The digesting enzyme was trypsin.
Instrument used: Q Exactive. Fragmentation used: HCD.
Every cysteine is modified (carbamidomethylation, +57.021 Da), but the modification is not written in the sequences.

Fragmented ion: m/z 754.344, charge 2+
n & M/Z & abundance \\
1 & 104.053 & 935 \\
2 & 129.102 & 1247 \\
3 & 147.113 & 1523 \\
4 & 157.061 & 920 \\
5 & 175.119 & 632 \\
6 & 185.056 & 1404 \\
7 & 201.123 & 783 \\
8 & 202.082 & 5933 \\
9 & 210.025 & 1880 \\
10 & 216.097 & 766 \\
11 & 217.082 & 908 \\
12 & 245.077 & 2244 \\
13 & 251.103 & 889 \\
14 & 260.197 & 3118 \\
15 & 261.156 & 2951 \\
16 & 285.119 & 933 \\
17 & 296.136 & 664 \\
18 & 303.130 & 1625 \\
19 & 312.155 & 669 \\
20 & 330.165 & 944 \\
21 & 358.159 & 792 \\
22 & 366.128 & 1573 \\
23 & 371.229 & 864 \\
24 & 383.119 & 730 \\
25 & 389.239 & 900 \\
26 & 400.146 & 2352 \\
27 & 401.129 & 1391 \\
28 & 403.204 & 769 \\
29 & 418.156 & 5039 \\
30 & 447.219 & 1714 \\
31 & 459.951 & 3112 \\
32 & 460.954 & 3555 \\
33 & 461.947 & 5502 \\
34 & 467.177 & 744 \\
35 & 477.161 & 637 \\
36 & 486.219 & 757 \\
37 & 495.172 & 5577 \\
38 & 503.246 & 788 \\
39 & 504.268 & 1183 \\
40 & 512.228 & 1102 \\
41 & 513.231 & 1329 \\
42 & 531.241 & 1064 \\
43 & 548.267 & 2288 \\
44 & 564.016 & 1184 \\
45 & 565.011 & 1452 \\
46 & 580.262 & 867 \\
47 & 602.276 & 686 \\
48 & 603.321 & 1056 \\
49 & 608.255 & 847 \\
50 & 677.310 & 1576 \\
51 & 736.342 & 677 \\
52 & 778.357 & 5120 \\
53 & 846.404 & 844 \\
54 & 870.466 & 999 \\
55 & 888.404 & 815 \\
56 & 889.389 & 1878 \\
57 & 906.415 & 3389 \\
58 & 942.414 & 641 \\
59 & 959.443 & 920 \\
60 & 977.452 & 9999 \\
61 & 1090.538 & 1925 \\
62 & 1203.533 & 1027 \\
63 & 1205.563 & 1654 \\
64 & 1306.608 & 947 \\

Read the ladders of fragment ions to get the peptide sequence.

For precursor m/z 754.344 and charge 2+: neutral mass 1506.673 Da.

The y ladder begins at 19.018 (water plus a proton) and is read from the C-terminus:
y1 147.113: +128.095 = K
y ion 261.156: +114.043 = a gap consistent with N, or G + G
y ion 447.219: +186.063 = a gap that could be W, or A + D, or E + G
y ion 548.267: +101.048 = T
y ion 677.310: +129.043 = E
y ion 778.357: +101.047 = T
y ion 906.415: +128.058 = Q
y ion 977.452: +71.037 = A
y ion 1090.538: +113.086 = L/I
y ion 1205.563: +115.025 = D
y ion 1306.608: +101.045 = T
Difference between MH+ and the last y ion: 201.07 = a gap that could be N + S

The b series is read from the N-terminus and starts from a proton (1.007):
b2 202.082: +201.075 = a gap that could be N + S
b3 303.130: +101.048 = T
b4 418.156: +115.026 = D
b5 531.241: +113.085 = L/I
b6 602.276: +71.035 = A

From these steps alone: <gap 201.075>TDLAQTET<gap 186.063><gap 114.043>K. Leu and Ile weigh the same, so both are written L.

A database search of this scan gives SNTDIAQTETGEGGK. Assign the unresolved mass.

SN accounts for the 201.075 gap (calc. 201.075).
GE accounts for the 186.063 gap (calc. 186.064).
GG accounts for the 114.043 gap (calc. 114.043).
Calculated mass 1506.680 Da; observed 1506.673 Da.

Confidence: 90%
Labelled peaks: 129.10 = y1-H2O, 147.11 = y1, 185.06 = b2-NH3, 202.08 = b2, 216.10 = internal NT, 217.08 = internal TD, 261.16 = y3, 285.12 = b3-H2O, 303.13 = b3, 312.16 = internal TDI-H2O, 330.17 = internal TDI, 400.15 = b4-H2O, 401.13 = b4-NH3, 418.16 = b4, 447.22 = y5, 503.25 = a5, 513.23 = b5-H2O, 531.24 = b5, 548.27 = y6, 602.28 = b6, 677.31 = y7, 778.36 = y8, 888.40 = y9-H2O, 889.39 = y9-NH3, 906.42 = y9, 942.41 = b9-H2O, 959.44 = y10-H2O, 977.45 = y10, 1090.54 = y11, 1205.56 = y12, 1306.61 = y13